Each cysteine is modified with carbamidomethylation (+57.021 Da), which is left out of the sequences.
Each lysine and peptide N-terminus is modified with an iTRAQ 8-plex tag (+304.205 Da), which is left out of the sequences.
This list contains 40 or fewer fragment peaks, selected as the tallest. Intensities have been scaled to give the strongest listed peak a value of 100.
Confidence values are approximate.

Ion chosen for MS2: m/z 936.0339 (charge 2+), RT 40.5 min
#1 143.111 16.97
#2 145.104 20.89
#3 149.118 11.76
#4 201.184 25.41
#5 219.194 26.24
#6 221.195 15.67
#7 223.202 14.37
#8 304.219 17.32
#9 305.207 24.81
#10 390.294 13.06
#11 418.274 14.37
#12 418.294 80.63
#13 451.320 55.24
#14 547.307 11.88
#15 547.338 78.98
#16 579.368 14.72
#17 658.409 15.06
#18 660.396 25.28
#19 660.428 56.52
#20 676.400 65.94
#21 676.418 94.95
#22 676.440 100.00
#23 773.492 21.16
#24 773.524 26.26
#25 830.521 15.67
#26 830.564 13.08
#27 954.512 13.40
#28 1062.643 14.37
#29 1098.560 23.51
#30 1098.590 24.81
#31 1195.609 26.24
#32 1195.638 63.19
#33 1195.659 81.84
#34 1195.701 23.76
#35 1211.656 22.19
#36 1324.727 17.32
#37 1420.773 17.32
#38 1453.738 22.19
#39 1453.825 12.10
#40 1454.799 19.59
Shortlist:
1. IELLGSYDPQK, 99%
Modified residues: only the fixed ones
Precursor mass error: -6.9 ppm
Share of listed intensity explained: 48%
Bond coverage: 9 of 10
Neutral mass: 1870.053 Da
Order not shown by the fragments: Y7-D8
Assigned peaks: 676.440 is y3+ | 1195.659 is b8+ | 418.294 is b1+ | 547.338 is b2+ | 660.428 is b3+ | 451.320 is y1+ | 1098.560 is y7+ | 1211.656 is y8+ | 773.492 is b4+ | 1324.727 is y9+ | 1420.773 is b10+ | 830.521 is b5+ | 579.368 is y2+ | 954.512 is y5+

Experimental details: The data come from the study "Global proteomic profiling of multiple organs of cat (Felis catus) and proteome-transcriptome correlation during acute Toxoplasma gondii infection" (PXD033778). The biological material was derived from Felis catus. Sample details: time: 7 days post-infection. Protease used: trypsin. Acquired on TripleTOF 5600.